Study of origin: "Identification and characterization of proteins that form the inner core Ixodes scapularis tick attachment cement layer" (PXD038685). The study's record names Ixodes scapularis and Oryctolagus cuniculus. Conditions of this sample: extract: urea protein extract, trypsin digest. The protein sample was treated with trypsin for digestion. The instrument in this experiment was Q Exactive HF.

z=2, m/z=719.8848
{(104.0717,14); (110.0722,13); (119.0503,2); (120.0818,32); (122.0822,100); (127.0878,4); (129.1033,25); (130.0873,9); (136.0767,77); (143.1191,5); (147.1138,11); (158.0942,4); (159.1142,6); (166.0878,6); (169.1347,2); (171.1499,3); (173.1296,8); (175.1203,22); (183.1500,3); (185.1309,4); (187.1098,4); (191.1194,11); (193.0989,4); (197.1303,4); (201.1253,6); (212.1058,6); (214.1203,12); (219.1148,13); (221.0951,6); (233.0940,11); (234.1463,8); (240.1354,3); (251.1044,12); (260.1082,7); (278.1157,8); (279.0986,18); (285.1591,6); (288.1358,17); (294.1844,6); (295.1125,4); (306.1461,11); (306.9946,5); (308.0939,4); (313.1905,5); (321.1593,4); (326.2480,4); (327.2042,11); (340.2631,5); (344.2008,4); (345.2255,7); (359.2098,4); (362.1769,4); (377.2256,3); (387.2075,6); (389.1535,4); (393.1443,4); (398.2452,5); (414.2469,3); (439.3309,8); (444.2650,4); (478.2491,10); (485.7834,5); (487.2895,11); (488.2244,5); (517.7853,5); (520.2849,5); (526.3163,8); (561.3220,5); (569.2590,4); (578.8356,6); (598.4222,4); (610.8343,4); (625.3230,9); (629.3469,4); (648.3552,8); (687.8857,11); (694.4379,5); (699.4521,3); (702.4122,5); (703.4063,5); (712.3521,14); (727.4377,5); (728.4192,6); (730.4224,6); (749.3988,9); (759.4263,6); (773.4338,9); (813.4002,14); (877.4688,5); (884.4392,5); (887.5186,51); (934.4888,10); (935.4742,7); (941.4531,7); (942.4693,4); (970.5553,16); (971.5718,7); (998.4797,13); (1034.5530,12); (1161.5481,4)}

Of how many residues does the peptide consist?
The peptide is 13 residues long.

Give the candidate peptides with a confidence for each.
FASVM(ox)PFRPGVSK [99%]

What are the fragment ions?
m/z 147.1138: y1
m/z 234.1463: y2
m/z 487.2895: y5
m/z 887.5186: y8
m/z 444.2650: y8++
m/z 1034.5530: y9
m/z 517.7853: y9++
m/z 610.8343: y11++
m/z 219.1148: b2
m/z 306.1461: b3
m/z 129.1033: y1-H2O
m/z 130.0873: y1-NH3
m/z 313.1905: y6-H2O++
m/z 773.4338: y7-NH3
m/z 970.5553: y9-CH4SO
m/z 485.7834: y9-CH4SO++
m/z 578.8356: y11-CH4SO++
m/z 288.1358: b3-H2O
m/z 387.2075: b4-H2O
m/z 191.1194: a2
m/z 687.8857: p-CH4SO++
m/z 120.0818: Imm-F
Probable second peptide in the scan: YDYGGATSFGM(ox)VR, 2+, precursor 720.32. Ions: y1 175.1203, b2 279.0986, y4 478.2491, y6 712.3521, y7 813.4002, y8 884.4392, y9 941.4531, y10 998.4797, y11 1161.5481